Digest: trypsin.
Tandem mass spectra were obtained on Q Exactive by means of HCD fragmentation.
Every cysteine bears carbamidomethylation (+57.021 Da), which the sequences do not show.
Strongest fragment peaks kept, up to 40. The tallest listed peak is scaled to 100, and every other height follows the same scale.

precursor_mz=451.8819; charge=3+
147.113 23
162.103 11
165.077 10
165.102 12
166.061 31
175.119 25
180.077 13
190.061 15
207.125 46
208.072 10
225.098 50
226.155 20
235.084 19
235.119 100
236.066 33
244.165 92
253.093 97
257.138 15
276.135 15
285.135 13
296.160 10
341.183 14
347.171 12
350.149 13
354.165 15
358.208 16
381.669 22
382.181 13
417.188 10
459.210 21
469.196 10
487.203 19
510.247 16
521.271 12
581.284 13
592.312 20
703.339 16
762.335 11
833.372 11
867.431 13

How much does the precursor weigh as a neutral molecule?
Take the m/z, subtract 1.00728, multiply what remains by 3, and you get 1352.624 Da.

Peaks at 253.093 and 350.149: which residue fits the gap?
A difference of 97.056 is observed; it matches proline (P), residue mass 97.053.

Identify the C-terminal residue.
Residue: lysine (K).

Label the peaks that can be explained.
147.113: y(1) +K, 244.165: y(2) +P, 358.208: y(3) +N, 521.271: y(4) +Y, 592.312: y(5) +A, 867.431: y(7) +FQ, 253.093: b(2) +DH, 350.149: b(3) +P, 487.203: b(4) +H, 762.335: b(6) +FQ, 381.669: b(6)^2+, 833.372: b(7) +A, 417.188: b(7)^2+, 226.155: y(2)-H2O, 341.183: y(3)-NH3, 703.339: y(6)-NH3, 235.084: b(2)-H2O, 469.196: b(4)-H2O, 225.098: a(2), 459.210: a(4), 207.125: internal-HP-CO, 235.119: internal-HP, 257.138: internal-HF-CO, 276.135: internal-FQ, 285.135: internal-HF, 347.171: internal-FQA, 510.247: internal-PHFQ, 581.284: internal-PHFQA

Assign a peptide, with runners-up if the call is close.
1) DHPHFQAYNPK - secure, 99%

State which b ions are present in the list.
b2, b3, b4, b6 and b7.

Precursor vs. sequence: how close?
m/z calculated: 451.8827. Resulting error: -1.7 ppm.

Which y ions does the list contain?
y1, y2, y3, y4, y5 and y7.

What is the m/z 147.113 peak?
The ion y(1) gives the peak at m/z 147.113; it corresponds to the last residue (K), charge 1+.